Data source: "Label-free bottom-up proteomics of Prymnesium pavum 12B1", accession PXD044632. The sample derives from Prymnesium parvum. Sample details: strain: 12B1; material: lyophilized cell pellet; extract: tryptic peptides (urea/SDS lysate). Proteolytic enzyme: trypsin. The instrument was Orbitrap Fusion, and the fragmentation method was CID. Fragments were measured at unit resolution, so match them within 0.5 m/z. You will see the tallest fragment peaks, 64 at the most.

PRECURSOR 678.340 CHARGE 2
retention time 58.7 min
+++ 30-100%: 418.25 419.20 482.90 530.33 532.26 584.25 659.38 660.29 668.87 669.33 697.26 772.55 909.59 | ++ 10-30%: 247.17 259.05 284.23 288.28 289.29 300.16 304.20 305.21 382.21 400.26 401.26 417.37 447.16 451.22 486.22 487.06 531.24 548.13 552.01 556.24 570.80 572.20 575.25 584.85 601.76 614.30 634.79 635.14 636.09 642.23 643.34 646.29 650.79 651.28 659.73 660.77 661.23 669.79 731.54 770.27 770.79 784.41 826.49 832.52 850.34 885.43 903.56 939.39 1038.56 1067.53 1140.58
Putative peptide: STEEHLELLER
Assignment confidence: 99%
Bond coverage: 7 of 10; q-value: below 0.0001; Taxon: Prymnesium parvum; Order not fixed by the main ion series: S1-E3, E10-R11
Ions assigned:
mz,ion
300.16,b3-18
304.20,y2
400.26,y3-17
417.37,y3
419.20,a4
447.16,b4
530.33,y4
531.24,y4 isotope
556.24,a5
584.25,b5
659.38,y5
669.33,precursor-18^2+
697.26,b6
772.55,y6
826.49,b7
909.59,y7
939.39,b8
1038.56,y8